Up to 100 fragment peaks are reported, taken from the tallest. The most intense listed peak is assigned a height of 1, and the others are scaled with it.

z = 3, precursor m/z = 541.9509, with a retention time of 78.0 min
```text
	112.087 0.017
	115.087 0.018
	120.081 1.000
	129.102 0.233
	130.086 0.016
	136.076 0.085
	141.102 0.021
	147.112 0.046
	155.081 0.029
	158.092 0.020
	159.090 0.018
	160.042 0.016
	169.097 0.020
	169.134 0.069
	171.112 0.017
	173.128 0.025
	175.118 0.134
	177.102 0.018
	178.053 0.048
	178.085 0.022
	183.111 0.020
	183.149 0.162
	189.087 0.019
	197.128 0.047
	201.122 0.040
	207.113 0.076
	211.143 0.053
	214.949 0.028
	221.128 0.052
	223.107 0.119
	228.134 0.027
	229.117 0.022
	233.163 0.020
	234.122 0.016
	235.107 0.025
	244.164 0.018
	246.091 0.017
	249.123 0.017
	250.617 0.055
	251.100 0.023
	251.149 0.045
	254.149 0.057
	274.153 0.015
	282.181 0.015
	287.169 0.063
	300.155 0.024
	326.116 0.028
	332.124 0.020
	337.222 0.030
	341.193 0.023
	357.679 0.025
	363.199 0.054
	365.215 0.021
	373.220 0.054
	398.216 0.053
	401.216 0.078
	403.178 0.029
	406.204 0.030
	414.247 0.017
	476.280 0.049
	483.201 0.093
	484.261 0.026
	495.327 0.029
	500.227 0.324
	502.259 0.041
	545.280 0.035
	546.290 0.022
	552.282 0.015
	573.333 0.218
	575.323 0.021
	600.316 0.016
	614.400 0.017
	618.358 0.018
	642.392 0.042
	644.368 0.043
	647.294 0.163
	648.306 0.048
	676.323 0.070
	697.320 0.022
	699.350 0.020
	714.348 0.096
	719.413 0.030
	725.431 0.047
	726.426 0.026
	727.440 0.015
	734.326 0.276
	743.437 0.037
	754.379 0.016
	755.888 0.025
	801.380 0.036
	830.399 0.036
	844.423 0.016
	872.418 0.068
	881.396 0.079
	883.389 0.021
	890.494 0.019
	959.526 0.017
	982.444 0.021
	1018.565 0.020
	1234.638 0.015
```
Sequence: KLPVGFTFSFPC(nem)R, probability 99%
PTMs: N-ethylmaleimide on C12
Precursor mass error: +1.8 ppm
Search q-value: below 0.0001
Protein match: Hexokinase-1 (Hk1, P05708)
Residues: 147-159
Species: Rattus norvegicus
Stretches of unproven order: K1-G5
Fragment assignments: y1 at 175.118, y2 at 403.178, y3 at 500.227, y3++ at 250.617, y4 at 647.294, y5 at 734.326, y6 at 881.396, y7 at 982.444, b5 at 495.327, b6 at 642.392, b7 at 743.437, y1-NH3 at 158.092, y3-NH3 at 483.201, b4-NH3++ at 211.143, b7-H2O at 725.431, b9-H2O at 959.526, a6 at 614.400, PV-CO internal at 169.134, PV internal at 197.128, FS-CO internal at 207.113, FT-CO internal at 221.128, FS internal at 235.107, FT internal at 249.123, PVG internal at 254.149, PC(nem) internal at 326.116, PVGF internal at 401.216, Imm-R-NH3 at 112.087, Imm-F at 120.081

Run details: Source organism: Rattus norvegicus. Study of how hyperglycemia affects heart sensitivity to ischemia-reperfusion. Isolated rat hearts were perfused ex vivo with normoglycemic or hyperglycemic Krebs-Henseleit buffer and submitted to ischemia-reperfusion, and cardiac mitochondria were analysed by label-free shotgun proteomics. Conditions of this sample: material: cardiac mitochondria; treatment: ex vivo ischemia-reperfusion; medium: hyperglycemic Krebs-Henseleit buffer. Digestion of the proteins employed trypsin. Measurements were performed with Q Exactive HF as the instrument.